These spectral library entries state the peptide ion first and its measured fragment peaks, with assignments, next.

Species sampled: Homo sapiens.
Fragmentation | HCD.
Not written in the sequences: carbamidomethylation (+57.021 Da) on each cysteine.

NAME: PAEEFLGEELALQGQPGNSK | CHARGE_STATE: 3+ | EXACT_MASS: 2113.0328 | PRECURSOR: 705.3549
1186.571; I=57 (b11)
1169.576; I=11
1168.549; I=23 (b11-18)
1115.535; I=55 (b10)
1054.473; I=11
1002.447; I=342 (b9)
999.524; I=46 (y10)
984.436; I=42 (b9-18)
982.493; I=11 (y10-17)
974.449; I=13 (a9)
928.493; I=80 (y9)
873.402; I=101 (b8)
855.390; I=29 (b8-18)
815.406; I=67 (y8)
798.378; I=197 (y8-17)
797.393; I=57 (y8-18)
782.357; I=11
781.365; I=35
744.357; I=50 (b7)
709.357; I=28
687.344; I=573 (b6)
670.333; I=45
669.324; I=34 (b6-18)
660.339; I=12
659.348; I=45 (a6)
613.303; I=73 (y6-17)
612.314; I=26 (y6-18)
596.275; I=16
595.287; I=12
576.271; I=35
574.253; I=106 (b5)
558.264; I=28
546.259; I=26 (a5)
502.265; I=1000 (y5)
501.726; I=11
500.243; I=12
486.237; I=31
485.241; I=113 (y5-17)
484.256; I=151 (y5-18)
480.251; I=12
467.229; I=34
466.246; I=11
429.202; I=43 (int LGEE)
427.185; I=104 (b4)
409.174; I=14 (b4-18)
406.164; I=25 (int EEF)
405.212; I=68 (y4)
399.200; I=45 (y8-18^2)
381.179; I=12
374.168; I=49
356.158; I=93 (int PGNS)
352.162; I=28
348.191; I=51 (y3)
341.222; I=15
339.132; I=16
338.147; I=32
331.163; I=15 (y3-17)
316.116; I=65 (int GEE)
314.146; I=12 (int QGQ)
313.188; I=12 (int ALQ)
313.154; I=11
311.136; I=12
301.189; I=13
300.157; I=14 (int LGE)
299.173; I=12 (int LQG)
299.142; I=11
298.142; I=109 (b3)
298.108; I=12 (int GEE-18)
297.121; I=46
296.135; I=39
277.120; I=14 (int EF)
269.127; I=103 (int PGN)
259.094; I=30 (int EE)
253.094; I=27
242.152; I=74 (int LQ)
241.083; I=31 (int EE-18)
234.147; I=70 (y2)
225.125; I=12
216.136; I=24 (y2-18)
215.141; I=15
187.073; I=76 (int GE)
186.089; I=39 (int QG)
185.130; I=47 (int LA)
175.121; I=12
170.046; I=10
169.098; I=53 (b2)
169.062; I=36 (int GE-18)
159.093; I=40
159.078; I=25 (int GE-28)
157.134; I=70 (int LA-28)
155.083; I=24 (int PG)
147.113; I=37 (y1)
141.103; I=25 (a2)
141.067; I=13
131.118; I=11
130.087; I=28 (y1-17)
129.103; I=93 (y1-18)
129.066; I=23
120.082; I=50 (F immonium)
110.072; I=65
Chance of being right: 99%

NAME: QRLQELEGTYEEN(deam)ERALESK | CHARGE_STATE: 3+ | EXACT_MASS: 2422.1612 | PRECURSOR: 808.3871
1664.750; I=19
1536.672; I=13
1535.696; I=16
1526.712; I=14
1368.630; I=25 (y11)
1293.561; I=21
1205.568; I=36 (y10)
1170.551; I=13
1076.521; I=47 (y9)
1070.005; I=14 (y18^2)
1067.534; I=26
1066.417; I=30
1013.465; I=45 (y17^2)
1004.953; I=130 (y17-17^2)
995.948; I=14
976.445; I=66
949.436; I=1000 (y16^2)
947.479; I=69 (y8)
940.431; I=211 (y16-18^2)
937.368; I=14
931.424; I=20
918.931; I=18
884.915; I=377 (y15^2)
875.907; I=17 (y15-18^2)
853.410; I=33
832.453; I=182 (y7)
828.373; I=377 (y14^2)
824.282; I=17
822.346; I=16
819.367; I=94 (y14-18^2)
810.385; I=23
804.350; I=16
763.852; I=445 (y13^2)
754.848; I=25 (y13-18^2)
741.367; I=14
735.341; I=58 (y12^2)
713.674; I=203 (y18^3)
712.672; I=138
708.000; I=105
707.670; I=30
703.429; I=18
701.996; I=39
695.248; I=13
684.816; I=81 (y11^2)
675.980; I=49 (y17^3)
671.335; I=17
669.976; I=135
664.303; I=22
657.283; I=14
651.297; I=17
626.000; I=28
625.664; I=18
613.319; I=34
604.283; I=14
603.287; I=33 (y10^2)
599.314; I=22
538.764; I=23 (y9^2)
512.230; I=18
500.234; I=21 (int QELE)
484.277; I=57 (int LQEL)
483.211; I=14
474.243; I=26 (y8^2)
467.252; I=17
456.283; I=20
416.729; I=123 (y7^2)
371.192; I=286 (int LQE)
363.188; I=20 (y3)
354.165; I=65
353.183; I=17 (int LQE-18)
345.176; I=14 (y3-18)
300.154; I=29 (int LEG)
282.180; I=16
265.119; I=14 (int TY)
258.108; I=44 (int QE)
243.133; I=37 (int EL)
242.150; I=654 (int LQ)
241.080; I=15
234.145; I=176 (y2)
225.123; I=206 (int EL-18)
216.134; I=16 (y2-18)
215.139; I=39 (int EL-28)
214.154; I=38 (int LQ-28)
208.097; I=34
197.128; I=24
187.144; I=15
185.128; I=37 (int AL)
165.076; I=43
157.133; I=53 (int AL-28)
147.113; I=29 (y1)
147.065; I=16
143.118; I=14
137.116; I=14
136.076; I=60 (Y immonium)
131.118; I=215
129.102; I=32 (y1-18)
129.055; I=22
121.065; I=17
120.081; I=27
102.055; I=20 (E immonium)
101.071; I=13 (a1)
Chance of being right: 90%

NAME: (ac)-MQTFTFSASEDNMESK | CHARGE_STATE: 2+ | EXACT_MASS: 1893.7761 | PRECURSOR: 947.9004
1612.755; I=21
1595.700; I=26
1594.676; I=96
1593.690; I=82 (y14)
1492.622; I=154 (y13)
1474.628; I=48 (y13-18)
1370.543; I=44
1368.547; I=50
1345.563; I=692 (y12)
1332.692; I=28
1329.533; I=24
1328.551; I=82
1327.551; I=28 (y12-18)
1313.700; I=40
1249.606; I=25
1244.515; I=442 (y11)
1227.514; I=50
1226.521; I=28
1201.084; I=67
1200.591; I=36
1156.544; I=23
1097.446; I=741 (y10)
1079.436; I=73 (y10-18)
1052.495; I=20
1018.492; I=21
1010.411; I=357 (y9)
993.396; I=23 (y9-17)
992.404; I=28 (y9-18)
983.419; I=20
939.995; I=27
939.377; I=588 (y8)
922.352; I=22 (y8-17)
921.373; I=51 (y8-18)
867.383; I=23
852.351; I=197 (y7)
847.286; I=23
826.439; I=21
823.349; I=51
822.839; I=29
814.430; I=22
810.400; I=57
781.351; I=57
780.338; I=129 (b6-18)
777.396; I=23
731.353; I=26
723.298; I=198 (y6)
706.266; I=20
685.385; I=116
651.284; I=207 (b5)
633.272; I=432 (b5-18)
615.259; I=112
608.273; I=253 (y5)
596.287; I=26
590.259; I=23 (y5-18)
577.193; I=29
550.234; I=142 (b4)
547.760; I=23
545.296; I=27
532.225; I=499 (b4-18)
504.228; I=58
494.231; I=139 (y4)
478.232; I=52 (int QTFT)
461.210; I=28
460.221; I=98
443.192; I=93
403.166; I=530 (b3)
385.155; I=1000 (b3-18)
375.171; I=59 (a3)
363.189; I=100 (y3)
359.242; I=20
359.139; I=67
357.166; I=26
350.175; I=65 (int TFT)
345.180; I=108 (y3-18)
332.161; I=65 (int TFT-18)
302.118; I=534 (b2)
249.160; I=85
249.124; I=72 (int TF)
244.093; I=47
234.146; I=261 (y2)
230.115; I=71 (int QT)
226.119; I=22
221.129; I=57 (int TF-28)
213.087; I=50
212.104; I=280 (int QT-18)
209.104; I=52
202.119; I=24 (int QT-28)
194.093; I=21
185.092; I=26
184.109; I=54
175.120; I=86
174.059; I=216 (b1)
159.092; I=46
147.114; I=79 (y1)
146.064; I=100 (a1)
136.076; I=111
130.087; I=23 (y1-17)
129.103; I=70 (y1-18)
120.081; I=87 (F immonium)
110.072; I=61
Chance of being right: 99%

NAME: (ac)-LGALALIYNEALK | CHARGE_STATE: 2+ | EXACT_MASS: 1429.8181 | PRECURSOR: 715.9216
1147.680; I=32 (y10)
1036.578; I=23
1034.594; I=103 (y9)
963.553; I=100 (y8)
850.467; I=136 (y7)
739.376; I=24
737.382; I=214 (y6)
719.373; I=24 (y6-18)
704.361; I=41
591.276; I=52
581.372; I=40 (b6)
574.322; I=100 (y5)
563.277; I=24
557.298; I=24 (y5-17)
546.257; I=26
520.241; I=24 (int IYNE)
478.192; I=76 (int YNEA)
468.283; I=257 (b5)
461.165; I=49
460.280; I=47 (y4)
442.266; I=25 (y4-18)
428.212; I=44 (int NEAL)
411.186; I=19
407.155; I=80 (int YNE)
397.245; I=428 (b4)
391.197; I=32 (int IYN)
369.248; I=23 (a4)
358.213; I=19
331.234; I=94 (y3)
331.132; I=54
326.207; I=19
315.130; I=102 (int NEA)
314.171; I=19 (int EAL)
313.187; I=39 (int GALA)
300.156; I=25
298.213; I=74 (int LAL)
297.185; I=19
297.119; I=19 (int NEA-18)
284.160; I=1000 (b3)
278.114; I=79 (int YN)
277.155; I=29 (int IY)
260.197; I=73 (y2)
256.165; I=200 (a3)
255.171; I=21
253.191; I=24
249.163; I=36
244.092; I=91 (int NE)
243.134; I=38
242.150; I=82 (int GAL)
239.140; I=24
233.165; I=20
229.118; I=25
227.177; I=38 (int LI)
213.123; I=911 (b2)
211.147; I=26
201.124; I=41
201.087; I=25 (int EA)
199.181; I=46 (int LI-28)
199.133; I=159
197.131; I=31
187.144; I=24
185.128; I=134 (a2)
183.150; I=26
177.113; I=29
175.118; I=32
173.129; I=24
173.094; I=27 (int EA-28)
169.133; I=22
167.106; I=29
165.091; I=30
163.112; I=20
161.096; I=22
157.134; I=56
156.102; I=194 (b1)
155.127; I=22
155.082; I=19
153.091; I=27
149.096; I=19
147.113; I=99 (y1)
143.118; I=25
137.116; I=27
137.060; I=20
136.076; I=143 (Y immonium)
135.080; I=22
133.086; I=115
130.087; I=54 (y1-17)
129.103; I=82 (y1-18)
128.107; I=88 (a1)
127.075; I=19
125.096; I=20
125.060; I=19
123.081; I=22
121.065; I=47
120.081; I=141
111.044; I=27
110.072; I=46
109.065; I=32
105.070; I=98
102.055; I=21 (E immonium)
101.071; I=29
Chance of being right: 99%

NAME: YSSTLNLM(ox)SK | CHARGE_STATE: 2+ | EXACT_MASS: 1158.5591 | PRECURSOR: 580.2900
996.511; I=160 (y9)
943.471; I=18
933.508; I=36
932.517; I=152
909.650; I=15
909.475; I=298 (y8)
856.427; I=17
845.478; I=346 (y8-64)
827.469; I=19
822.445; I=123 (y7)
758.443; I=111 (y7-64)
748.803; I=17
721.395; I=227 (y6)
659.314; I=16
657.395; I=122 (y6-64)
608.311; I=331 (y5)
608.217; I=17
591.287; I=62 (y5-17)
552.283; I=92
544.315; I=186 (y5-64)
529.301; I=19
527.287; I=48
494.267; I=165 (y4)
481.207; I=52
467.191; I=738
465.251; I=17
453.211; I=22
450.178; I=44
449.180; I=171
446.238; I=37 (y8-18^2)
437.729; I=18
432.151; I=14
430.269; I=81 (y4-64)
421.175; I=19 (b4-18)
407.232; I=18
403.166; I=17
381.182; I=182 (y3)
380.158; I=148
375.171; I=43 (int NLM(ox))
375.103; I=18
366.180; I=14
363.167; I=14
357.069; I=20
352.163; I=269
334.153; I=106
321.160; I=22
320.126; I=69 (b3-18)
317.184; I=121 (y3-64)
311.174; I=33
310.178; I=22
303.179; I=19
302.115; I=20
284.162; I=48
272.174; I=42
266.153; I=41
261.127; I=20
258.110; I=15
253.094; I=808
251.104; I=217 (b2)
247.120; I=16
246.157; I=125
240.136; I=44
240.098; I=17
238.157; I=15
237.135; I=66
236.067; I=99
235.083; I=92
234.146; I=97 (y2)
233.129; I=32
233.093; I=164 (b2-18)
228.135; I=62
225.100; I=77
223.109; I=571 (a2)
216.136; I=38 (y2-18)
216.067; I=41
215.140; I=14
209.141; I=38
205.099; I=49
201.126; I=17
197.129; I=14
189.088; I=40
188.072; I=21
187.146; I=35
178.087; I=361
175.120; I=58
175.088; I=36
173.129; I=18
171.078; I=47
166.062; I=39
164.072; I=15
161.093; I=58
147.114; I=83 (y1)
143.082; I=66
136.076; I=1000 (Y immonium)
130.087; I=54 (y1-17)
129.103; I=135 (y1-18)
127.087; I=18
119.050; I=81
116.071; I=35
110.072; I=176
Chance of being right: 99%

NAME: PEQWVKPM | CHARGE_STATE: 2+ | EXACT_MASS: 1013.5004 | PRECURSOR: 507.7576
1023.569; I=19
788.416; I=26 (y6)
771.398; I=81
661.348; I=15
660.356; I=94 (y5)
640.311; I=73 (b5)
612.314; I=68 (a5)
595.293; I=19
576.310; I=16
557.309; I=22
541.237; I=94 (b4)
525.241; I=18
524.296; I=45
513.244; I=79 (a4)
497.251; I=23
474.276; I=27 (y4)
444.188; I=65 (int EQW)
426.177; I=94 (int EQW-18)
414.209; I=95
396.202; I=62
386.211; I=24
385.704; I=31
375.206; I=203 (y3)
368.188; I=17
357.195; I=16 (y3-18)
355.161; I=399 (b3)
316.684; I=14
315.145; I=80 (int QW)
311.178; I=13
310.109; I=29
298.717; I=12
297.136; I=46
287.152; I=28 (int QW-28)
286.154; I=63 (int WV)
278.831; I=14
270.124; I=18
258.159; I=87 (int WV-28)
258.109; I=17 (int EQ)
249.107; I=18
247.111; I=1000 (y2)
244.165; I=25
244.128; I=45
241.135; I=20
240.098; I=23 (int EQ-18)
228.171; I=27 (int VK)
227.102; I=391 (b2)
226.154; I=68 (int KP)
216.098; I=17
199.108; I=407 (a2)
186.129; I=12
179.460; I=12
175.119; I=20
173.131; I=12
159.091; I=50 (W immonium)
150.058; I=11 (y1)
139.891; I=10
130.087; I=11
130.066; I=12
129.102; I=323
129.094; I=25
120.081; I=26
110.338; I=17
110.071; I=10
Chance of being right: 99%